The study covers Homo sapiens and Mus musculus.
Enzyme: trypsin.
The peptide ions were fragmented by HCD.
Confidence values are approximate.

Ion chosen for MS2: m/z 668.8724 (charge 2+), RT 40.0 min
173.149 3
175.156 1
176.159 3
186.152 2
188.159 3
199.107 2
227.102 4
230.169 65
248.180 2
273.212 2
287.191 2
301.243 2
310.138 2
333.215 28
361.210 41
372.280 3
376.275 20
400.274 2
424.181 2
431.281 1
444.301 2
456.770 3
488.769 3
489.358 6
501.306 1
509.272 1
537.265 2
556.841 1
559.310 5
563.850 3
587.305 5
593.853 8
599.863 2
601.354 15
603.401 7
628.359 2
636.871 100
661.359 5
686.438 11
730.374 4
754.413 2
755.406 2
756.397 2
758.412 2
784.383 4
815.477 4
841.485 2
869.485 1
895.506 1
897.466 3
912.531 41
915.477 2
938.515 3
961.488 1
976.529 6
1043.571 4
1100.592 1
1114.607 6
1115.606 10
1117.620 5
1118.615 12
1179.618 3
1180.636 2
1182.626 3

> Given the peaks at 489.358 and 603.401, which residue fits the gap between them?
Observed 114.043, residue mass 114.043, matched to asparagine (N).

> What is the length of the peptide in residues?
Residues: 7.

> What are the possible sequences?
  (+229.16)-MPEM(+15.99)NIK(+229.16) (near certain)

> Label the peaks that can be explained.
| m/z | ion |
|---|---|
| 230.169 | whole tag |
| 333.215 | a_1 |
| 361.210 | b_1 |
| 376.275 | y_1 |
| 456.770 | y_6-CH4SO^2 |
| 488.769 | y_6^2 |
| 489.358 | y_2 |
| 559.310 | a_3 |
| 587.305 | b_3 |
| 603.401 | y_3 |
| 636.871 | prec-CH4SO^2 |
| 686.438 | y_4-CH4SO |
| 784.383 | b_5-CH4SO |
| 815.477 | y_5-CH4SO |
| 897.466 | b_6-CH4SO |
| 912.531 | y_6-CH4SO |
| 976.529 | y_6 |

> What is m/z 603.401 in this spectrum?
m/z 603.401 is y_3: the last 3 residues (NIK), charge 1+.

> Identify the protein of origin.
Neuroblast differentiation-associated protein AHNAK (AHNAK, Q09666, Homo sapiens), residues 808 to 814; the same sequence is also encoded elsewhere (other genes: 1).

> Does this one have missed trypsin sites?
It has none.

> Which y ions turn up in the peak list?
y1, y2, y3 and y6.